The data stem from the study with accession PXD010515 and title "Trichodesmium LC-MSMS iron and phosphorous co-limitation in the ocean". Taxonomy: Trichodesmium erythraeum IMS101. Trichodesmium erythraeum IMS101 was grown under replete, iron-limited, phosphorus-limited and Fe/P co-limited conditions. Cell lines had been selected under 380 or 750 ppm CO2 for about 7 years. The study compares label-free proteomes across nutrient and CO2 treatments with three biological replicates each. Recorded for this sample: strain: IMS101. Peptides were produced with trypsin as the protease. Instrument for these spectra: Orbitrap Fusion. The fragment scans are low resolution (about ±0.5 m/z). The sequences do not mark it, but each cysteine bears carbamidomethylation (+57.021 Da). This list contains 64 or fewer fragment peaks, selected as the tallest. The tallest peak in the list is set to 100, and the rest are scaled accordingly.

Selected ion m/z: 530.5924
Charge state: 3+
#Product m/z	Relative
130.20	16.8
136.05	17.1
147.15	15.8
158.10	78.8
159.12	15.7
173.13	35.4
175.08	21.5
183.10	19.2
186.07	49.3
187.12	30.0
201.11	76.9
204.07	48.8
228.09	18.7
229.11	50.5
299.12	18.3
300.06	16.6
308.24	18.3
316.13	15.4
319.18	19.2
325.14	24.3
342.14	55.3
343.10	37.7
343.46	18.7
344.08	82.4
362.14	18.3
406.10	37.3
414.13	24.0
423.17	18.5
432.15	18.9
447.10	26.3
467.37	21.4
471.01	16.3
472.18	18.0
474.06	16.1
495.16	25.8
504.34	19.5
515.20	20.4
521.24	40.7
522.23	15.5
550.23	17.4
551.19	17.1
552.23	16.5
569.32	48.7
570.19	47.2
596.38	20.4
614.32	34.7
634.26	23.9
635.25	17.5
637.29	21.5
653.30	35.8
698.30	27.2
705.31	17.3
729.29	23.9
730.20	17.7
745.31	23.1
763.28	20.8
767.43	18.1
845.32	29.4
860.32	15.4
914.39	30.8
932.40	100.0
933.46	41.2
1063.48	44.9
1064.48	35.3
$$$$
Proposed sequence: NALDLMSFEHLDGK
Reliability: 99%
Next best: nothing close
Mods: none; Formula: C69H108N18O23S; Theoretical neutral mass: 1588.7555 Da; Matched intensity: 35%; Bonds covered: 12 of 13; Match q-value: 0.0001; Species: Trichodesmium erythraeum; Neutral mass: 1588.755 Da; Residues the ladder does not order: N1-A2
Peak annotations:
y1: 147.15
a2: 158.10
b2: 186.07
y2: 204.07
b3: 299.12
y3: 319.18
b4: 414.13
y7²⁺: 423.17
y4: 432.15
y5: 569.32
y11-H2O²⁺: 637.29
y6: 698.30
b7: 745.31
y7: 845.32
y8: 932.40
y8+i: 933.46
y9: 1063.48
y9+i: 1064.48